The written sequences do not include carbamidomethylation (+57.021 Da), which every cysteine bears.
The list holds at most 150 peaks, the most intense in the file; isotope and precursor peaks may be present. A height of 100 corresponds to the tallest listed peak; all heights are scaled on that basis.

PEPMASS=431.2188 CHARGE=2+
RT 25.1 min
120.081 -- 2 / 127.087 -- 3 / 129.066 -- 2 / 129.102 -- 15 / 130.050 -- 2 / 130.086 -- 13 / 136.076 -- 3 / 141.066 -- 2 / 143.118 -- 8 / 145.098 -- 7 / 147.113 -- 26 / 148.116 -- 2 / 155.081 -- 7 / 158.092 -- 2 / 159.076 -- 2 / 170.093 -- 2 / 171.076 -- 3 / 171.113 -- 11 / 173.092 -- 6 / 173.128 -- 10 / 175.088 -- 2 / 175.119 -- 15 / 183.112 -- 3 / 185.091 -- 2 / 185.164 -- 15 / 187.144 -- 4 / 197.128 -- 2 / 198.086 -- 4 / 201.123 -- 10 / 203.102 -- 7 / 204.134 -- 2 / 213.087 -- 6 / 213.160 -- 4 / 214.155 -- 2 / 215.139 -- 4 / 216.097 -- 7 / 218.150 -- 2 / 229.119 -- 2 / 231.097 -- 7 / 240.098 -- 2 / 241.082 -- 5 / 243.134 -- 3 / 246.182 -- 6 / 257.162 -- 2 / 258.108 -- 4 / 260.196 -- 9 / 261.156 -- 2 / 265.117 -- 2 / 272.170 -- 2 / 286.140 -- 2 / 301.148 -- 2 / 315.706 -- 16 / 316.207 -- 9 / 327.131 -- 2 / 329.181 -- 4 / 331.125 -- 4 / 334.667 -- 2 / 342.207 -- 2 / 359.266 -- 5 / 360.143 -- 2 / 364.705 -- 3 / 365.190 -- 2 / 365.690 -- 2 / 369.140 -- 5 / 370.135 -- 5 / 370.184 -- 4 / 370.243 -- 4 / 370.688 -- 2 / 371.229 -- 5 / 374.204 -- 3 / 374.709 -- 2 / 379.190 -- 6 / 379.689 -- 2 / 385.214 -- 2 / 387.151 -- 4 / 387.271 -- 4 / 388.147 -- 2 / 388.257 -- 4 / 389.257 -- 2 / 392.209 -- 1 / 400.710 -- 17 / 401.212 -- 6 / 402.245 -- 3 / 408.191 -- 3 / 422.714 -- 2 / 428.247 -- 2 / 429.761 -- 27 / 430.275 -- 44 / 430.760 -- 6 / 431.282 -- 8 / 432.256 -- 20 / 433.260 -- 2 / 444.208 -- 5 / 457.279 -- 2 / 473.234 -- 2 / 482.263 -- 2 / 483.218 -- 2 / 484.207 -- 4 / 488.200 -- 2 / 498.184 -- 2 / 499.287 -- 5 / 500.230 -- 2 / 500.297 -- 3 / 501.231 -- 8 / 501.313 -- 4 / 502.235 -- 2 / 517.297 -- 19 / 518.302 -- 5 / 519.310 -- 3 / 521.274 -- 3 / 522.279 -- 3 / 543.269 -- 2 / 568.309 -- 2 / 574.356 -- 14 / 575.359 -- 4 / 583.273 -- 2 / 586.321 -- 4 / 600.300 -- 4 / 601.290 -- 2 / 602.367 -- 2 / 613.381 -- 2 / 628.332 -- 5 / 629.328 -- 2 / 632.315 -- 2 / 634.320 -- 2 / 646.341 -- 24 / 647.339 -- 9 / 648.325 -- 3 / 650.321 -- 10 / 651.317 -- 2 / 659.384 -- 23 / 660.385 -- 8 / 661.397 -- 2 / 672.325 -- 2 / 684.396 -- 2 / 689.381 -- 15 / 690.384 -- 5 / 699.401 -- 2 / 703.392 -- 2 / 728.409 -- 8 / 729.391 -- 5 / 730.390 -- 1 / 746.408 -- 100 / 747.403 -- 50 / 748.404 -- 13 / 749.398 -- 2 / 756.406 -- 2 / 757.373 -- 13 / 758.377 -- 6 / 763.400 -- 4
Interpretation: ETEQINK
Posterior probability: 0.60
Competing matches: ETEQLNK, 0.15; SQETPATK, 0.05; none of these, 0.20
Neutral mass: 860.423 Da
Labelled peaks under the best match: 147.113 = y1 | 129.102 = y1-H2O | 130.086 = y1-NH3 | 231.097 = b2 | 203.102 = a2 | 213.087 = b2-H2O | 360.143 = b3 | 488.200 = b4 | 601.290 = b5 | 148.116 = y1 13C | 583.273 = b5-H2O | 261.156 = y2 | 422.714 = parent-NH3²⁺
Probable second peptide in the scan: LGDSQLVK, charge 2, m/z 430.25; its peaks: 171.113 = b2 | 246.182 = y2 | 286.140 = b3 | 359.266 = y3 | 501.231 = b5 | 574.356 = y5 | 689.381 = y6 | 746.408 = y7

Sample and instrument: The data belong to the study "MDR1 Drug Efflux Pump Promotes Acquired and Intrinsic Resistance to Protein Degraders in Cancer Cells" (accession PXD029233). Sample from Homo sapiens. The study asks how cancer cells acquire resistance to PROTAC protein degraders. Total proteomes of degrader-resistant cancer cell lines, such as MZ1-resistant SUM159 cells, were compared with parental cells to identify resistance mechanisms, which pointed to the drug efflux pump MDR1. Experimental condition: strain: SUM159; material: cancer cells; resistance: MZ1-resistant; extract: total proteome. The protease used was trypsin. These are HCD spectra.